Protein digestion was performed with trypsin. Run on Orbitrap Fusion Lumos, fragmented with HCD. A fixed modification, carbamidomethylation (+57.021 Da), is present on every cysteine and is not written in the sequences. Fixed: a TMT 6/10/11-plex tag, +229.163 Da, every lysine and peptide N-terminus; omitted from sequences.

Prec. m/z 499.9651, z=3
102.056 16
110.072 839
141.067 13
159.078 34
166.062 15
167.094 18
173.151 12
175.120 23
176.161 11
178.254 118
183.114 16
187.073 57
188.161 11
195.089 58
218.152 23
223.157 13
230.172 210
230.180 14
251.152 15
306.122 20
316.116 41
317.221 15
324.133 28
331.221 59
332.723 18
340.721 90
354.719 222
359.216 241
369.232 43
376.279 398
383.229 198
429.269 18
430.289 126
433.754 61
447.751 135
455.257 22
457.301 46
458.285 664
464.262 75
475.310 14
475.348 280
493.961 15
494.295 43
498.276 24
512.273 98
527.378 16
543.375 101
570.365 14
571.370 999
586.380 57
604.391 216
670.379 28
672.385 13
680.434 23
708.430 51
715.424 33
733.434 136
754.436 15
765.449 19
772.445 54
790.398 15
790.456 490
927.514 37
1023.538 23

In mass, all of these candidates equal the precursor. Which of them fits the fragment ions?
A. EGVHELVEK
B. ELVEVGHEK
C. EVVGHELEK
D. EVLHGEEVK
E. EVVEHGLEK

EVLHGEEVK, option D. Looking at matched b and y ions, we get 4 for A, 5 for B, 3 for C, 17 for D and 3 for E.

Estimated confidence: 99%
What each peak is:
m/z 102.06: immonium E
m/z 110.07: immonium H
m/z 159.08: internal GE-CO
m/z 167.09: internal HG-CO
m/z 187.07: internal GE
m/z 195.09: internal HG
m/z 223.16: internal LH-CO
m/z 230.17: tag ion
m/z 251.15: internal LH
m/z 306.12: internal HGE-H2O
m/z 316.12: internal GEE
m/z 324.13: internal HGE
m/z 331.22: a1
m/z 354.72: b4²⁺
m/z 359.22: b1
m/z 376.28: y1
m/z 383.23: b5²⁺
m/z 430.29: a2
m/z 447.75: b6²⁺
m/z 455.26: y6-H2O²⁺
m/z 458.29: b2
m/z 464.26: y6²⁺
m/z 475.35: y2
m/z 493.96: prec-H2O³⁺
m/z 512.27: b7²⁺
m/z 543.38: a3
m/z 571.37: b3
m/z 586.38: y3-H2O
m/z 604.39: y3
m/z 680.43: a4
m/z 708.43: b4
m/z 715.42: y4-H2O
m/z 733.43: y4
m/z 765.45: b5
m/z 772.45: y5-H2O
m/z 790.46: y5
m/z 927.51: y6
m/z 1023.54: b7